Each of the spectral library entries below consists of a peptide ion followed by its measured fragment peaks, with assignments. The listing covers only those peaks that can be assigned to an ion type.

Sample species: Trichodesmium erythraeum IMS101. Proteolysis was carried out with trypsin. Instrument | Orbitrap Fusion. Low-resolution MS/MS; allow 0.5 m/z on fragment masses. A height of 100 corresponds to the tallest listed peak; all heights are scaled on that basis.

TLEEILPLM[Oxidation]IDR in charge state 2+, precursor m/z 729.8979
(175.13 : 67) y1 / (187.14 : 100) a2 / (215.11 : 57) b2 / (344.16 : 43) b3 / (437.23 : 25) y7(2+) /
(473.23 : 26) b4 / (550.28 : 28) y4 / (568.30 : 27) b5-H2O / (760.38 : 79) y6 / (873.47 : 69) y7 /
(874.47 : 25) y7 M+1
Probability: 0.99